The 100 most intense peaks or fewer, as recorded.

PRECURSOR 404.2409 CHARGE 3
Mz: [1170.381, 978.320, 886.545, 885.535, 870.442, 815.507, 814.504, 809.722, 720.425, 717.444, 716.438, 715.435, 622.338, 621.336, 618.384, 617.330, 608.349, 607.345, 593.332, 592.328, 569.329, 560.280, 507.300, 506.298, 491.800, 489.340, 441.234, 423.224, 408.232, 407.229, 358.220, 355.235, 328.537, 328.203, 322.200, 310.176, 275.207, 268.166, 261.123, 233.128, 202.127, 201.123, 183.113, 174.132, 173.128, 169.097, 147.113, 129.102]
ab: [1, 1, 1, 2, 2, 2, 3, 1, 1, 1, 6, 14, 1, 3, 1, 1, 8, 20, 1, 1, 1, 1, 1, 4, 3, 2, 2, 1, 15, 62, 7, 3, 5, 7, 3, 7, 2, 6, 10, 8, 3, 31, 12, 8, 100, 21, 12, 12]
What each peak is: 147.11 [y1 +K], 275.21 [y2 +K], 489.34 [y4 +TL], 618.38 [y5 +E], 715.44 [y6 +P], 358.22 [y6^2+], 814.50 [y7 +V], 885.54 [y8 +A], 491.80 [y9^2+ +P], 328.20 [y9^3+], 129.10 [y1-H2O], 201.12 [a2], 268.17 [int VPA], 441.23 [int PETL], 569.33 [int PETLK], 202.13 [a2 13C], 328.54 [y9^3+ 13C], 716.44 [y6 13C], 717.44 [y6 13C2], 815.51 [y7 13C], 886.55 [y8 13C]
Proposed peptides:
- EVPAVPETLKK, probability 99%
Monoisotopic mass: 1209.6969 Da
Precursor error: +3.3 ppm
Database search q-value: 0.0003
Source protein: Large ribosomal subunit protein uL30 (RPL7, P18124)
Observed mass: 1209.701 Da

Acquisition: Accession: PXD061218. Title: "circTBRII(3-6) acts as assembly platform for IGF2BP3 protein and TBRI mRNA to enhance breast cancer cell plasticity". Derived from Homo sapiens. Cleavage enzyme: trypsin. Instrument used: Orbitrap Exploris 480. Fragmentation used: HCD.